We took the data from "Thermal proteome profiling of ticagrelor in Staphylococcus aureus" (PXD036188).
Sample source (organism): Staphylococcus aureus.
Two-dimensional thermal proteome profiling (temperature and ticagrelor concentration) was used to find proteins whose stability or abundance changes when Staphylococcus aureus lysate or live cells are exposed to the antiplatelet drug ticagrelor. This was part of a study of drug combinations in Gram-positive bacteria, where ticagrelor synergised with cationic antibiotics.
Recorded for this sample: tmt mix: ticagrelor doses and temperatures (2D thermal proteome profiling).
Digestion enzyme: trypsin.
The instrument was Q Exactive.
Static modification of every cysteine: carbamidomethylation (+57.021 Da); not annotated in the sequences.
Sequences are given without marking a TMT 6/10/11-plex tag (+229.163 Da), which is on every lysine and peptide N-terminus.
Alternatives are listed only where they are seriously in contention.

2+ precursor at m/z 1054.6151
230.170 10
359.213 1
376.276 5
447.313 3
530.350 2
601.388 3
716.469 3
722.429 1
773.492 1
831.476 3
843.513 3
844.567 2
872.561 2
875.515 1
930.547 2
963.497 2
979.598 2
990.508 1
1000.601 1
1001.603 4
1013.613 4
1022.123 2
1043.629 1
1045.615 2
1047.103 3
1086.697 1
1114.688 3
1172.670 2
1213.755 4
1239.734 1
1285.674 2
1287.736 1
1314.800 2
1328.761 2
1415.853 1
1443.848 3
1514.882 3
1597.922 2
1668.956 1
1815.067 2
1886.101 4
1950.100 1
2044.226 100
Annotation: intact tag at 230.170 | y1 at 376.276 | b5 at 1001.603 | b7 at 1213.755 | b9 at 1443.848 | y12-CH4SO^2 at 843.513 | y2 at 447.313 | y4-CH4SO at 601.388 | b6 at 1114.688 | b10 at 1514.882 | y6-CH4SO at 831.476 | b2 at 716.469 | y3-CH4SO at 530.350 | b4 at 872.561 | b11-CH4SO at 1597.922 | y7-CH4SO at 930.547 | parent-H2O^2 at 1045.615 | a4 at 844.567 | y11-CH4SO at 1328.761 | b8 at 1314.800 | y9-CH4SO at 1172.670 | b12-CH4SO at 1668.956 | a6 at 1086.697 | b9^2 at 722.429 | b3 at 773.492 | y8-CH4SO at 1043.629 | y12^2 at 875.515 | b1 at 359.213 | a9 at 1415.853
Shortlist:
* EKGVEIVTEAM(+15.99)AK | almost certain
Calculated monoisotopic mass: 2107.2167 Da
Share of listed intensity explained: 37%
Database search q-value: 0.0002
Precursor neutral mass: 2107.216 Da